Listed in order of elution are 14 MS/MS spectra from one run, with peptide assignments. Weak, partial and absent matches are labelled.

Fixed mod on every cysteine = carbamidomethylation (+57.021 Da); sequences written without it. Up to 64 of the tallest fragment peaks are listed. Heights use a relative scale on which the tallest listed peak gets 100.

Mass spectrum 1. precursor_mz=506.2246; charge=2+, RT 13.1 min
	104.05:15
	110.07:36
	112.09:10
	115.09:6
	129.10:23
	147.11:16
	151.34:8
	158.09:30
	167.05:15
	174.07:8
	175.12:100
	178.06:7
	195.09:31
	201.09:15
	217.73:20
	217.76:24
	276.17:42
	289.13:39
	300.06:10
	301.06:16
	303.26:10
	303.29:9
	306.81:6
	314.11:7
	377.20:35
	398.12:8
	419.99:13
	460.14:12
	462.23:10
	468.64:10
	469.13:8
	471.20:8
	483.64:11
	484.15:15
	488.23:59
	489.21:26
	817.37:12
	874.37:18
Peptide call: none found

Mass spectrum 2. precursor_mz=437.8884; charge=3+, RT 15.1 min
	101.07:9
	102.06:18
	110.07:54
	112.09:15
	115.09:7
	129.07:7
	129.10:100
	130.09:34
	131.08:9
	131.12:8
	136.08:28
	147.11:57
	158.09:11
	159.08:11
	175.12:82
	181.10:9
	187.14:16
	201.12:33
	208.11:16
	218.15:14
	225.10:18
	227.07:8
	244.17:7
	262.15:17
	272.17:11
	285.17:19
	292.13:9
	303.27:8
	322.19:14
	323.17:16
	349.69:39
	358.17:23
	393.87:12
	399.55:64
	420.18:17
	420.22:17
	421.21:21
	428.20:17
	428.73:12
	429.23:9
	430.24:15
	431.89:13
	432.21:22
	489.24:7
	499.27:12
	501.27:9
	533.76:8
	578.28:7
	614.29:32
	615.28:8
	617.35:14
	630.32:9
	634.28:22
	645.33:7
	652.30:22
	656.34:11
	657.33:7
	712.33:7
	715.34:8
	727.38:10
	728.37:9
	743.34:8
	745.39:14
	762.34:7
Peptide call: DLRNDEHTRR
Conf.: tentative
Peaks accounted for: 102.06 = immonium E; 110.07 = immonium H; 112.09 = immonium R-NH3; 158.09 = y1-NH3; 175.12 = y1; 201.12 = a2; 285.17 = y4++; 349.69 = y5++; 399.55 = y9+++; 431.89 = prec-H2O+++; 432.21 = prec-NH3+++; 499.27 = b4; 533.76 = y8-NH3++; 614.29 = b5; 715.34 = a6; 743.34 = b6

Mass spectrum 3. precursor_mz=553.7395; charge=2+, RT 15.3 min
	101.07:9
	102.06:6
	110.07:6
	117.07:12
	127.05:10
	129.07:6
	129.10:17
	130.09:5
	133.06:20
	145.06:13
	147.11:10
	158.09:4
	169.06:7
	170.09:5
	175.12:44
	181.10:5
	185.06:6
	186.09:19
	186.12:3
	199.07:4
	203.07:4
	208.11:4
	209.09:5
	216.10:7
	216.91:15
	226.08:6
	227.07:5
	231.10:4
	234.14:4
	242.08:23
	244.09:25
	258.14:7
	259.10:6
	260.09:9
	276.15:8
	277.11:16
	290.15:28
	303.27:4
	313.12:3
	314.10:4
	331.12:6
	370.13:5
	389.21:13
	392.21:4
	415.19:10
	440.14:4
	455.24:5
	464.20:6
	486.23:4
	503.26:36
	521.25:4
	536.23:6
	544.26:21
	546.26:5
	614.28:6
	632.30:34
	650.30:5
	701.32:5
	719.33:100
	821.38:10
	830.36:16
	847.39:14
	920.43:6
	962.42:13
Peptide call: QDSENTEQR
Conf.: speculative
Peaks accounted for: 101.07 = a1; 102.06 = immonium E; 158.09 = y1-NH3; 175.12 = y1; 216.10 = a2; 226.08 = b2-H2O; 227.07 = b2-NH3; 244.09 = b2; 313.12 = b3-H2O; 314.10 = b3-NH3; 331.12 = b3; 415.19 = y3-NH3

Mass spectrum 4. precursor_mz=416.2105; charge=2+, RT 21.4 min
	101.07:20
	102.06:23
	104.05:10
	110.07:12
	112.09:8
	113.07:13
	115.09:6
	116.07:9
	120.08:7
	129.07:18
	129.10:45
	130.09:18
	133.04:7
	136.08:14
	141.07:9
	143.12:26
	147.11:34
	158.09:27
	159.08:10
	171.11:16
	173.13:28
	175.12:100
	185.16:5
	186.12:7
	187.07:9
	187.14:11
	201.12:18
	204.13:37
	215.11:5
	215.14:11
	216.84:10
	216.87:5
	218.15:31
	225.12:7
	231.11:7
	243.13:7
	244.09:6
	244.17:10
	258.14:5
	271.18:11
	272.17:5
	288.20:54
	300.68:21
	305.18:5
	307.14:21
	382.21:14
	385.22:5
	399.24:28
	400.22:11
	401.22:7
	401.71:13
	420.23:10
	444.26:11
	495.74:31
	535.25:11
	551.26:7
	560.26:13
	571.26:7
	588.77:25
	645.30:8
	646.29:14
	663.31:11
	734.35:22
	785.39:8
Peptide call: no peptide assigned

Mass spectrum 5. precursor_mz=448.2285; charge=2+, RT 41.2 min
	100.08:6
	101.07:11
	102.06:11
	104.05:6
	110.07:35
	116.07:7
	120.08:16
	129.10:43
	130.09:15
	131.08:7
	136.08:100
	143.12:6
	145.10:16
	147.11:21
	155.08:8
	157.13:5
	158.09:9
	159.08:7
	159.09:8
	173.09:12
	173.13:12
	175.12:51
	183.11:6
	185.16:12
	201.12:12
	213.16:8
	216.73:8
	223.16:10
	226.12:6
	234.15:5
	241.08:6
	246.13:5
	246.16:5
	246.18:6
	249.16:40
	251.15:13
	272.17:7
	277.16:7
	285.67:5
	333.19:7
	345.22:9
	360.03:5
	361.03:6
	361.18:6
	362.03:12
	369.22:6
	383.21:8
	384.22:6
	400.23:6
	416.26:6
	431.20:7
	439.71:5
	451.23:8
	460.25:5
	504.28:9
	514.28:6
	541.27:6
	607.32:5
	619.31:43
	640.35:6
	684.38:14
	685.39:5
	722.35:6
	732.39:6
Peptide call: no reliable match

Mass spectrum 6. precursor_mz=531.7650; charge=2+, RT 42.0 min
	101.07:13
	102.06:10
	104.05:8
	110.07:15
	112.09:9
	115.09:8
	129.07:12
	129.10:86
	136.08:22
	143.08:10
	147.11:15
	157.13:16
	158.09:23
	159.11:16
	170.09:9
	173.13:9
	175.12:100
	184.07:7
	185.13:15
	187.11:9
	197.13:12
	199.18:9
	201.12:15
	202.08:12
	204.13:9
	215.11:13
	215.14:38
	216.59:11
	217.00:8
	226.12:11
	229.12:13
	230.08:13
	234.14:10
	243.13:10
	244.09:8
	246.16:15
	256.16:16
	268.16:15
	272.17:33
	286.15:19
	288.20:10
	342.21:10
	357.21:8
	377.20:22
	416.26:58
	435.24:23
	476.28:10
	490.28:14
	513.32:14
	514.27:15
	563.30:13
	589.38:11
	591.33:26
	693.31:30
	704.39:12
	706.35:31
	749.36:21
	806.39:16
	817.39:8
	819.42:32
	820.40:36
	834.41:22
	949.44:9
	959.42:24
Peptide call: ELAGEQPYR
Conf.: fair
Peaks accounted for: 101.07 = immonium Q; 102.06 = a1; 112.09 = immonium R-NH3; 136.08 = immonium Y; 158.09 = y1-NH3; 175.12 = y1; 215.14 = a2; 243.13 = b2; 435.24 = y3; 563.30 = y4; 749.36 = y6; 820.40 = y7

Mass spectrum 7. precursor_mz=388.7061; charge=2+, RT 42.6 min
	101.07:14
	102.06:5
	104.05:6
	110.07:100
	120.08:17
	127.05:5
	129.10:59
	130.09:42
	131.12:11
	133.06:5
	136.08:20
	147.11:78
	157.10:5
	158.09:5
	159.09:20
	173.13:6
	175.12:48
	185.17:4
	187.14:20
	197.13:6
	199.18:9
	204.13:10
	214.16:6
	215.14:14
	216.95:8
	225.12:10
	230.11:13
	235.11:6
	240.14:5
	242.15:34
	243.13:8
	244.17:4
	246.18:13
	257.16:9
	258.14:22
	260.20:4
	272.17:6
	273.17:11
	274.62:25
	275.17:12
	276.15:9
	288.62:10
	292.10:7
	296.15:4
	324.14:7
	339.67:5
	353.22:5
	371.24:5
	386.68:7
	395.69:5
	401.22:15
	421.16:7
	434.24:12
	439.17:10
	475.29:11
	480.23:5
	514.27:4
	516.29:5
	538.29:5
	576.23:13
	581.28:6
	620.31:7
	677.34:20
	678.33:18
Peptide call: VGWSTAR
Conf.: fair
Peaks accounted for: 129.10 = a2; 157.10 = b2; 158.09 = y1-NH3; 159.09 = immonium W; 175.12 = y1; 434.24 = y4; 620.31 = y5; 677.34 = y6

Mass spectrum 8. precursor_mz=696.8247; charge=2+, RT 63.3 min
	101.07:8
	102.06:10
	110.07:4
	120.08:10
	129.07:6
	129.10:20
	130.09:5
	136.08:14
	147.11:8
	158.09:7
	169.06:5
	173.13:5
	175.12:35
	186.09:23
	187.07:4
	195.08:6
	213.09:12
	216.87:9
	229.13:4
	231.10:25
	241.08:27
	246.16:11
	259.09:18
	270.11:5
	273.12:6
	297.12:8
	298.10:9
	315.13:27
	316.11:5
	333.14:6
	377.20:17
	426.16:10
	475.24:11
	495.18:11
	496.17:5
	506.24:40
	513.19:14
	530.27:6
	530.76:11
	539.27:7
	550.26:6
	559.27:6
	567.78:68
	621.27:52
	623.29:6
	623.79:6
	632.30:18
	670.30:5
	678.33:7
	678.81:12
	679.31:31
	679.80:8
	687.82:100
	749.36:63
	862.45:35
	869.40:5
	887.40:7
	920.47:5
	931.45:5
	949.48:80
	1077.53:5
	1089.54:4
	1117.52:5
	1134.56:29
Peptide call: no confident match

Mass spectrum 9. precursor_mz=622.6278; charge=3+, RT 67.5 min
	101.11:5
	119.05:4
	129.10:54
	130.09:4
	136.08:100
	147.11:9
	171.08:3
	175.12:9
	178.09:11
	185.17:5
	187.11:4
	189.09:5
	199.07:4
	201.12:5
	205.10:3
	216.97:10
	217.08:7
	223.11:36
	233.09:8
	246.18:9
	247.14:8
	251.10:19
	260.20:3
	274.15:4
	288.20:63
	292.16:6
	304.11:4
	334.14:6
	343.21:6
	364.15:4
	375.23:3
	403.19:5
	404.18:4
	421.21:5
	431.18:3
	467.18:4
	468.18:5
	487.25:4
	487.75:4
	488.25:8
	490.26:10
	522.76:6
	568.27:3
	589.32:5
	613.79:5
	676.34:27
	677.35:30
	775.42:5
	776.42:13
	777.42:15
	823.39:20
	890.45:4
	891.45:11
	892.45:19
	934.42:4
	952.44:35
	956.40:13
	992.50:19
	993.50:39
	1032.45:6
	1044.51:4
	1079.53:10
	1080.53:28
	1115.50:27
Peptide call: no peptide assigned
Seems to contain ions of: YSTDVSVDEVK/2 at m/z 621.30, with 147.11 = y1; 246.18 = y2; 251.10 = b2; 375.23 = y3; 467.18 = b4; 589.32 = y5; 775.42 = y7; 890.45 = y8

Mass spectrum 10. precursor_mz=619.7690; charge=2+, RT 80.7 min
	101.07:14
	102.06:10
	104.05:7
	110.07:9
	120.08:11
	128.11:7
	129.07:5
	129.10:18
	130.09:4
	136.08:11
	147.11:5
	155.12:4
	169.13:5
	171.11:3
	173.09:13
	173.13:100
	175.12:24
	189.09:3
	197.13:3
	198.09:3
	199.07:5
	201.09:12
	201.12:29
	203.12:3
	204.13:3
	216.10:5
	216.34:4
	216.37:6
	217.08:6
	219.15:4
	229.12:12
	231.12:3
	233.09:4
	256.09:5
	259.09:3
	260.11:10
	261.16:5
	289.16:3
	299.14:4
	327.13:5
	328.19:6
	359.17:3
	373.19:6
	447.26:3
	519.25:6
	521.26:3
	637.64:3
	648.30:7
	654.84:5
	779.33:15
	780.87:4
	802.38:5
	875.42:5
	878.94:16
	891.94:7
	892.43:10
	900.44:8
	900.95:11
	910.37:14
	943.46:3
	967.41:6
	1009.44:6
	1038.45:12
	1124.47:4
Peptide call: unidentified
Seems to contain ions of: LDVMMETENR/2 at m/z 619.28, with 175.12 = y1; 229.12 = b2; 289.16 = y2; 328.19 = b3; 519.25 = y4; 648.30 = y5; 779.33 = y6; 910.37 = y7; 1009.44 = y8; 1124.47 = y9

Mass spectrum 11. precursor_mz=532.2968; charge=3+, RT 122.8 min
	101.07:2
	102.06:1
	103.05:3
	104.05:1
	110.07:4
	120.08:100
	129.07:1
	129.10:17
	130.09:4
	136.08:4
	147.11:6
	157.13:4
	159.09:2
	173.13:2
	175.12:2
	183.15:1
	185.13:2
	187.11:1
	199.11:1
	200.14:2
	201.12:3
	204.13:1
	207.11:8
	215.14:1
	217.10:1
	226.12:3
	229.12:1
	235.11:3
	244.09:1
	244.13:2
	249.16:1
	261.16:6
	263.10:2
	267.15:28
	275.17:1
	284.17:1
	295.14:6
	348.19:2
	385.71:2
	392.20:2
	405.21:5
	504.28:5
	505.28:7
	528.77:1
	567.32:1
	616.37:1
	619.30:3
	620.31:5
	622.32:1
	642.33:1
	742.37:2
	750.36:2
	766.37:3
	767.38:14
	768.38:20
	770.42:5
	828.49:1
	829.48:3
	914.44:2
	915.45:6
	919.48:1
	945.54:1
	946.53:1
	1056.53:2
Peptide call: no reliable match
Seems to contain ions of: FFFDVGSNK/2 at m/z 530.76, with 147.11 = y1; 261.16 = y2; 295.14 = b2; 348.19 = y3; 405.21 = y4; 504.28 = y5; 619.30 = y6; 766.37 = y7

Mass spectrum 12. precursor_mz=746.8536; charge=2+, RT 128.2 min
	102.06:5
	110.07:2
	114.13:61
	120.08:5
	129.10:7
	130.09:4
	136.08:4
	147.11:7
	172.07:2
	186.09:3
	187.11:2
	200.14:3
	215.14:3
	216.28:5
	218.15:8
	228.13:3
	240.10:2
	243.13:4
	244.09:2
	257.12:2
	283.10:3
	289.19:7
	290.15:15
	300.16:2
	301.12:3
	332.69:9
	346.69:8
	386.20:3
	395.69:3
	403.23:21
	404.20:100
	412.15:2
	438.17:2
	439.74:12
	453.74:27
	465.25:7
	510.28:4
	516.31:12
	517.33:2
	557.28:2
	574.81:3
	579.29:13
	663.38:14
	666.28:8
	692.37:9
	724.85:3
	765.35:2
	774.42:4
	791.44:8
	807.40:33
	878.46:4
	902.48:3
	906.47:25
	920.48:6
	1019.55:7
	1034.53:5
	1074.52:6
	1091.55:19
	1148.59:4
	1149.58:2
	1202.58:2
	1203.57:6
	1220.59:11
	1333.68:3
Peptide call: no peptide assigned

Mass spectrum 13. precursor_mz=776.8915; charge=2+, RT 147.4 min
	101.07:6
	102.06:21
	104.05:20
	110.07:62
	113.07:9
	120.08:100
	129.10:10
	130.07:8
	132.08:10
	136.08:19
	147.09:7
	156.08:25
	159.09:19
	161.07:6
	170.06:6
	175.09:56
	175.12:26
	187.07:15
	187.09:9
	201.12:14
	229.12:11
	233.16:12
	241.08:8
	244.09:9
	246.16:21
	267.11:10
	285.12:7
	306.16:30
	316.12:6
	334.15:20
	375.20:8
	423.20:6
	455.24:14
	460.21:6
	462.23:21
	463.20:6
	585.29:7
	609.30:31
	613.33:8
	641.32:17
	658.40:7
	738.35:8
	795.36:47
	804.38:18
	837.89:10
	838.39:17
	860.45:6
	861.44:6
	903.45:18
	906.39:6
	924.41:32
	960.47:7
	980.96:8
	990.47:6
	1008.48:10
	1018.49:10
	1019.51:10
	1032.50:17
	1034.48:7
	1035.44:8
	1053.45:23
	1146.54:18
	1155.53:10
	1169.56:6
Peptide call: unidentified
Seems to contain ions of: AFVHWYVGEGMEEGEFSEAR/3 at m/z 777.35, with 175.12 = y1; 246.16 = y2; 375.20 = y3; 455.24 = b4; 462.23 = y4; 609.30 = y5; 641.32 = b5; 738.35 = y6; 795.36 = y7; 804.38 = b6; 903.45 = b7; 924.41 = y8; 960.47 = b8; 1053.45 = y9; 1146.54 = b10

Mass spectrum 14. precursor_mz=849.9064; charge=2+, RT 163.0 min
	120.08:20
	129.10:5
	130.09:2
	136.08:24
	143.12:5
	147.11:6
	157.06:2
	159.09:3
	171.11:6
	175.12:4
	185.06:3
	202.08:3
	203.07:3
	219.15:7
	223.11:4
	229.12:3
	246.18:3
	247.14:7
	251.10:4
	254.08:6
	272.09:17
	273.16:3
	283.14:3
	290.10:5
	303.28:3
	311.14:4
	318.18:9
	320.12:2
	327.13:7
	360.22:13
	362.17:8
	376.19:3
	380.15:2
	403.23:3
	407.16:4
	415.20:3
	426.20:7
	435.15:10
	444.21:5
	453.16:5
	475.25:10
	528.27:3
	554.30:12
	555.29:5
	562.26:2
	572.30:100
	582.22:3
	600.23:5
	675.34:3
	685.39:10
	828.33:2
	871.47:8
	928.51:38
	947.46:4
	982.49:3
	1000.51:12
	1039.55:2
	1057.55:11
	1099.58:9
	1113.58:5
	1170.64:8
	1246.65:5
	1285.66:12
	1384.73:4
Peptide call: not identified

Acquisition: Origin (species): Homo sapiens. Sample details: material: brain tissue; clinical group: idiopathic Parkinson's disease. Peptides were produced with trypsin as the protease. Peptides were fragmented with HCD and the spectra were recorded on Q Exactive HF.